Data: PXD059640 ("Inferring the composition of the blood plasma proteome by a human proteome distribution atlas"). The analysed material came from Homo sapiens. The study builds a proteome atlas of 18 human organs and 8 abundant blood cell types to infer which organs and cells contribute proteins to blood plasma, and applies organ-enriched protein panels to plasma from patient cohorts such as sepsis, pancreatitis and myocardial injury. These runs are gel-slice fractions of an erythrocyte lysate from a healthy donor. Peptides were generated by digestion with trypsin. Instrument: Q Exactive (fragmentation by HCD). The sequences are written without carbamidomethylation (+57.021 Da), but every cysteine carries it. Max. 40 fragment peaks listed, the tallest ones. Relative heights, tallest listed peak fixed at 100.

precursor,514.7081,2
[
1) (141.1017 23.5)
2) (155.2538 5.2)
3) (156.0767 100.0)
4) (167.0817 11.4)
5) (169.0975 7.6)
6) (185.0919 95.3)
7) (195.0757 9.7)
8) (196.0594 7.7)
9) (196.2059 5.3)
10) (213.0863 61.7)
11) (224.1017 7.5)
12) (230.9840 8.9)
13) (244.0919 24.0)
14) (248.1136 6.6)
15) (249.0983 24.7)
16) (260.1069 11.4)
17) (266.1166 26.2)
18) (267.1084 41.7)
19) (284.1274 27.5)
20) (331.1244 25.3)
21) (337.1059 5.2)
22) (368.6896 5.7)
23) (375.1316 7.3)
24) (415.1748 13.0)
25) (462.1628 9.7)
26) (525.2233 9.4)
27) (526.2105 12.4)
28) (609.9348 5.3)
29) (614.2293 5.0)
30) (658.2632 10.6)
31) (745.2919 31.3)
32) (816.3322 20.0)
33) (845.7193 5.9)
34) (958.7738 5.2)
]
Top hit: DPASDQMQH
Match confidence: 99%
Monoisotopic mass: 1027.4029 Da | Precursor mass error: -1.2 ppm | Matched intensity: 84% | Precursor neutral mass: 1027.402 Da | Stretches of unproven order: D1-P2, D5-Q6
Matched peaks: int PA-CO at 141.1017, y1 at 156.0767, int PA at 169.0975, a2 at 185.0919, b2-H2O at 195.0757, b2 at 213.0863, int DQ at 244.0919, int QM at 260.1069, b3-H2O at 266.1166, y2-NH3 at 267.1084, b3 at 284.1274, int SDQ at 331.1244, int DQM at 375.1316, y3 at 415.1748, int SDQM at 462.1628, y4-H2O at 525.2233, y4-NH3 at 526.2105, y5 at 658.2632, b7 at 745.2919, y7 at 816.3322